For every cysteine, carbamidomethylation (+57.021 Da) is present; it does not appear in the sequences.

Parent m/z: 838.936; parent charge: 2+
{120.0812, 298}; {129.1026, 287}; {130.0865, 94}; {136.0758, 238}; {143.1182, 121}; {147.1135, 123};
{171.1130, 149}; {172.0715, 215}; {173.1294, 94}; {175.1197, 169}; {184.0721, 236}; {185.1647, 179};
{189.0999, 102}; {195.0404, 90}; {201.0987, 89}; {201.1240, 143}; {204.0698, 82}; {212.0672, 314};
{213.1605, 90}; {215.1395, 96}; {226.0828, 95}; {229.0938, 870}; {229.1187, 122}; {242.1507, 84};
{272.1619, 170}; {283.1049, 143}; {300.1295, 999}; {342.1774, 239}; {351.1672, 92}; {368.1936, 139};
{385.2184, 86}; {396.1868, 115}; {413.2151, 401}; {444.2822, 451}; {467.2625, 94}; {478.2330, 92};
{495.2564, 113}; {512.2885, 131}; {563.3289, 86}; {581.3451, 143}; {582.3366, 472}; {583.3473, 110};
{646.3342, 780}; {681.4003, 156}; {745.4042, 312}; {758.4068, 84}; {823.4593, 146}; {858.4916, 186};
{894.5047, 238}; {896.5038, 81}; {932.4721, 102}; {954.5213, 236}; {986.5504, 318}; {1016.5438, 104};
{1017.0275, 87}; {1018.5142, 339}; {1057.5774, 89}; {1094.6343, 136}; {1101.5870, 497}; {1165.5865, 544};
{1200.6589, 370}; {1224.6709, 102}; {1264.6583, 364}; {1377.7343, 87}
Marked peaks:
120.08	imm F
172.07	b2
175.12	y1
283.10	b3-NH3
300.13	b3
385.22	a4
396.19	b4-NH3
413.22	b4
495.26	b5-NH3
512.29	b5
582.34	y5-CH4SO
646.33	y5
745.40	y6
858.49	y7
932.47	b8
954.52	y8-CH4SO
1018.51	y8
1101.59	y9-CH4SO
1165.59	y9
1200.66	y10-CH4SO
1264.66	y10
1377.73	y11
Best candidate: GNQIVFCIVPNM(ox)LR
ID confidence: 99%
Not ruled out: n/a
Modifications: oxidation on M12; Intensity explained: 50%; Bonds covered: 9 of 13; From protein: Small nuclear ribonucleoprotein Sm D3 (SmD3, D7FT20); Location: 61-74; Taxon: Ectocarpus siliculosus; Observed mass: 1675.857 Da; Order taken from the database: G1-N2, P10-L13
Likely co-fragmented peptide: NNITGLVDYM(ox)KNPTTYDGLESIAEIHPSIK, 4+, precursor 838.17. Ions: y1 147.11, b2 229.09, b3 342.18, y4 444.28, y5 581.35, y8 894.50

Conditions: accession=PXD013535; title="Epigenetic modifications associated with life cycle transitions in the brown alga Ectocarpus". Derived from Ectocarpus siliculosus. Digested with trypsin. Peptides were fragmented with HCD and the spectra were recorded on Q Exactive HF-X.